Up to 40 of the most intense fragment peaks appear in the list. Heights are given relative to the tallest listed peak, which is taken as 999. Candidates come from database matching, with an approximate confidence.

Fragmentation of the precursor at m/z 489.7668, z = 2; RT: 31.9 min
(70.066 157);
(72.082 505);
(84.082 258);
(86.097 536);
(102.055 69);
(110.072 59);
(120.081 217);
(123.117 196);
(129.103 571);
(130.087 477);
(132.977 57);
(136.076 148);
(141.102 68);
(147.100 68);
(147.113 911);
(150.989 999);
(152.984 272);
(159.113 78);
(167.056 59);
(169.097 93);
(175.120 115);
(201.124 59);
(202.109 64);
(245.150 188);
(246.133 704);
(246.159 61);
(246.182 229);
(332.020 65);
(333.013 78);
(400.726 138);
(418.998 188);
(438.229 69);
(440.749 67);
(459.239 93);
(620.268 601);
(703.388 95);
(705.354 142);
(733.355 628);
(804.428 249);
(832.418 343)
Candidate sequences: {"[+42.0106]-RYEEIVK": "fair"}
What each peak is: 72.08 [immonium V], 84.08 [immonium K-NH3], 86.10 [immonium L/I], 102.06 [immonium E], 129.10 [y1-H2O+], 130.09 [y1-NH3+], 136.08 [immonium Y], 147.11 [y1+], 246.18 [y2+], 620.27 [b4+], 705.35 [a5+], 733.36 [b5+], 804.43 [a6+], 832.42 [b6+]

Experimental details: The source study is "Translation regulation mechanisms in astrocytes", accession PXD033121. Organism: Mus musculus. Enzymatic digestion was performed using trypsin. Run on Q Exactive HF, fragmented with HCD.